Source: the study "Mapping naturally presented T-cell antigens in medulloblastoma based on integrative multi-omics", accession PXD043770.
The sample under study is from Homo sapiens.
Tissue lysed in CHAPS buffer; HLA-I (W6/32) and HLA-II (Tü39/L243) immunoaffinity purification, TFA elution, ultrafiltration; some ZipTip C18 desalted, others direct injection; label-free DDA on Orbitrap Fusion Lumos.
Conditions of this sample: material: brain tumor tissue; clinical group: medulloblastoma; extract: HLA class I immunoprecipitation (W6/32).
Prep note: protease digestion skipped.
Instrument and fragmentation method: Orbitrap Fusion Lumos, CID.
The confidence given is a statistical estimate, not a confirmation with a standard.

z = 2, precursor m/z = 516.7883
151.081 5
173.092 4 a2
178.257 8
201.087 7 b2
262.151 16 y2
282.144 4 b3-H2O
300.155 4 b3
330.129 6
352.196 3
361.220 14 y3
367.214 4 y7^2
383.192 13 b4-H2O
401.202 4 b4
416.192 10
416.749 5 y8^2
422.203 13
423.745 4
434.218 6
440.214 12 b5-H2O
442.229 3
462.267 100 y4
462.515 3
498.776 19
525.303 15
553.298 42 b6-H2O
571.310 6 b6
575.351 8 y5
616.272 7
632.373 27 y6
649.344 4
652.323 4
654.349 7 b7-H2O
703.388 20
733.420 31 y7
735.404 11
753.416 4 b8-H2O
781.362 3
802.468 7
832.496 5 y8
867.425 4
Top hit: EAVTGITVSR (99%)
PTMs: none
Formula: C43H77N13O16
Precursor mass error: +0.9 ppm
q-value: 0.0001
Species: Homo sapiens
Precursor neutral mass: 1031.562 Da
Order not shown by the fragments: E1-A2, S9-R10